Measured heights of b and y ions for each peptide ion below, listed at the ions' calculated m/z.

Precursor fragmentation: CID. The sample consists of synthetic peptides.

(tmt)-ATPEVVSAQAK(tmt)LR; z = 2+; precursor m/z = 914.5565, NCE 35
```
> 301.2073=15 b1
> 402.2550=31 b2
> 458.3005=1 y6^2
> 501.8165=1 y7^2
> 600.8849=11 y9^2
> 628.3503=28 b4
> 645.4609=4 y3
> 665.4062=1 y10^2
> 713.9326=32 y11^2
> 716.4980=8 y4
> 727.4188=22 b5
> 764.4564=27 y12^2
> 770.9586=14 b11^2
> 826.4872=29 b6
> 827.5006=31 b12^2
> 844.5566=9 y5
> 984.5563=4 b8
> 1002.6257=33 y7
> 1101.6942=29 y8
> 1112.6149=6 b9
> 1183.6520=3 b10
> 1200.7626=25 y9
> 1329.8052=4 y10
> 1426.8579=100 y11
> 1527.9056=17 y12
> 1540.9099=4 b11
> 1653.9940=11 b12
```

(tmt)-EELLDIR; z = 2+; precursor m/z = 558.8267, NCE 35
```
> 175.1190=6 y1
> 288.2030=88 y2
> 359.2128=1 b1
> 488.2554=4 b2
> 601.3395=3 b3
> 629.3981=2 y5
> 714.4235=3 b4
> 758.4407=1 y6
> 829.4504=100 b5
> 942.5345=2 b6
```

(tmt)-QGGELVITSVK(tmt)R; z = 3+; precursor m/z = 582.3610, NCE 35
```
> 175.1190=7 y1
> 316.2263=2 y3^2
> 358.2288=22 b1
> 359.7423=5 y4^2
> 410.2661=10 y5^2
> 415.2502=5 b2
> 466.8082=15 y6^2
> 472.2717=12 b3
> 516.3423=10 y7^2
> 532.3768=5 y2
> 572.8844=41 y8^2
> 601.3143=39 b4
> 631.4453=2 y3
> 637.4057=2 y9^2
> 694.4271=59 y11^2
> 714.3984=56 b5
> 718.4773=12 y4
> 785.9821=100 b11^2
> 813.4668=51 b6
> 819.5250=20 y5
> 926.5508=12 b7
> 932.6090=12 y6
> 1027.5985=2 b8
> 1031.6775=2 y7
```

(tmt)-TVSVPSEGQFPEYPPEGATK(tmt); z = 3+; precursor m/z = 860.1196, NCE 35
```
> 376.2757=17 y1
> 416.2423=8 y6^2
> 430.2863=3 b2
> 464.7687=27 y7^2
> 477.3234=5 y2
> 517.3184=5 b3
> 546.3004=12 y8^2
> 548.3605=3 y3
> 605.3820=12 y4
> 610.8217=2 y9^2
> 616.3867=29 b4
> 659.3480=59 y10^2
> 713.4395=7 b5
> 732.8823=12 y11^2
> 734.4246=7 y5
> 796.9116=8 y12^2
> 800.4716=8 b6
> 825.4222=42 y13^2
> 831.4774=19 y6
> 889.9435=3 y14^2
> 928.5301=100 y7
> 929.5141=71 b7
> 981.9860=5 y16^2
> 1031.5201=3 y17^2
> 1075.0361=3 y18^2
> 1091.5934=5 y8
> 1114.5941=12 b9
> 1220.6360=2 y9
> 1261.6626=32 b10
> 1317.6888=10 y10
> 1487.7579=2 b12
> 1650.8213=5 b13
```

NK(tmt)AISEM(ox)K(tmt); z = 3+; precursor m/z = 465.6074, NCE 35
```
> 188.6415=1 y1^2
> 236.6577=2 b2^2
> 262.1592=9 y2^2
> 272.1762=24 b3^2
> 326.6805=12 y3^2
> 328.7183=49 b4^2
> 370.1965=100 y4^2
> 372.2343=14 b5^2
> 376.2757=23 y1
> 426.7386=26 y5^2
> 436.7556=15 b6^2
> 472.3081=27 b2
> 510.2733=19 b7^2
> 523.3112=28 y2
> 543.3452=79 b3
> 652.3537=12 y3
> 656.4293=50 b4
> 739.3857=93 y4
> 743.4613=7 b5
> 852.4698=3 y5
> 872.5039=1 b6
```

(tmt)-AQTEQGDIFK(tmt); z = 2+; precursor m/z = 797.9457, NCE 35
```
> 301.2073=9 b1
> 376.2757=22 y1
> 429.2659=14 b2
> 523.3442=27 y2
> 530.3136=8 b3
> 533.2925=2 y7^2
> 636.4282=90 y3
> 659.3562=28 b4
> 751.4551=10 y4
> 787.4147=12 b5
> 808.4766=15 y5
> 844.4362=7 b6
> 936.5352=17 y6
> 959.4631=100 b7
> 1065.5778=13 y7
> 1072.5472=21 b8
> 1166.6255=18 y8
> 1219.6156=18 b9
> 1294.6841=9 y9
```

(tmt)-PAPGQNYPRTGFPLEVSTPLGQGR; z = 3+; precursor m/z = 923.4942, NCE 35
```
> 398.2601=18 b2
> 417.2205=2 y4
> 495.3128=1 b3
> 530.3045=4 y5
> 605.8301=4 b9^2
> 627.3573=12 y6
> 656.3540=4 b10^2
> 680.3929=4 b5
> 684.8647=6 b11^2
> 728.4050=6 y7
> 729.3910=2 y14^2
> 758.3989=16 b12^2
> 779.9149=3 y15^2
> 794.4358=8 b6
> 806.9253=3 b13^2
> 815.4370=12 y8
> 857.9654=6 y16^2
> 863.4673=10 b14^2
> 906.4918=14 y17^2
> 914.5054=19 y9
> 927.9886=12 b15^2
> 957.4991=11 b7
> 977.5228=12 b16^2
> 988.0234=7 y18^2
> 1021.0389=10 b17^2
> 1043.5480=7 y10
> 1045.0449=4 y19^2
> 1054.5519=3 b8
> 1071.5627=15 b18^2
> 1109.0742=2 y20^2
> 1120.0891=2 b19^2
> 1137.5850=5 y21^2
> 1156.6321=4 y11
> 1176.6311=9 b20^2
> 1186.1113=100 y22^2
> 1205.1418=3 b21^2
> 1210.6531=3 b9
> 1221.6299=13 y23^2
> 1253.6848=18 y12
> 1269.1711=4 b22^2
> 1297.6819=17 b23^2
> 1311.7007=1 b10
> 1400.7533=2 y13
> 1457.7747=7 y14
> 1515.7905=2 b12
> 1558.8224=3 y15
```

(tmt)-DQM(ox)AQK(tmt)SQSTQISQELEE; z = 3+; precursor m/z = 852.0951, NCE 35
```
> 277.1030=1 y2
> 345.1971=3 b1
> 390.1871=3 y3
> 519.2297=3 y4
> 588.8260=19 b6^2
> 620.2911=2 b3
> 632.3420=11 b7^2
> 647.2883=3 y5
> 691.3282=4 b4
> 696.3713=27 b8^2
> 734.3203=19 y6
> 739.8873=11 b9^2
> 790.4111=17 b10^2
> 819.3868=21 b5
> 868.4492=2 y13^2
> 910.9825=100 b12^2
> 932.4785=3 y14^2
> 954.4985=23 b13^2
> 967.9971=3 y15^2
> 975.4630=4 y8
> 1018.5278=28 b14^2
> 1041.5148=1 y16^2
> 1076.5106=5 y9
> 1083.0491=26 b15^2
> 1105.5441=2 y17^2
> 1139.5911=49 b16^2
> 1163.5426=7 y10
> 1204.1124=4 b17^2
> 1378.6333=2 y12
```

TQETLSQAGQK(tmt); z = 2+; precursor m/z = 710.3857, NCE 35
```
> 230.1135=15 b2
> 359.1561=14 b3
> 376.2757=46 y1
> 380.7294=1 y5^2
> 424.2454=3 y6^2
> 460.2038=14 b4
> 480.7874=1 y7^2
> 504.3343=22 y2
> 531.3113=2 y8^2
> 561.3558=100 y3
> 573.2878=27 b5
> 595.8326=27 y9^2
> 632.3929=82 y4
> 660.3199=23 b6
> 760.4515=30 y5
> 788.3785=15 b7
> 847.4835=96 y6
> 859.4156=34 b8
> 916.4371=10 b9
> 960.5676=16 y7
> 1044.4956=26 b10
> 1061.6152=18 y8
> 1190.6578=8 y9
```

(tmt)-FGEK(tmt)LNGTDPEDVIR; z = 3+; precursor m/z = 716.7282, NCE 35
```
> 288.2030=1 y2
> 377.2386=6 b1
> 387.2714=20 y3
> 434.2601=2 b2
> 460.7839=5 b4^2
> 501.2485=1 y9^2
> 502.2984=12 y4
> 517.3259=10 b5^2
> 558.2700=2 y10^2
> 563.3027=11 b3
> 574.3474=22 b6^2
> 602.8582=7 b7^2
> 614.8120=2 y11^2
> 631.3409=4 y5
> 653.3820=11 b8^2
> 728.3937=100 y6
> 759.4219=3 b10^2
> 793.4410=4 y12^2
> 823.9431=13 b11^2
> 843.4207=3 y7
> 857.9623=6 y13^2
> 881.4566=51 b12^2
> 886.4730=7 y14^2
> 920.5605=3 b4
> 930.9908=12 b13^2
> 987.5328=13 b14^2
> 1001.4898=5 y9
> 1033.6447=1 b5
> 1115.5327=2 y10
```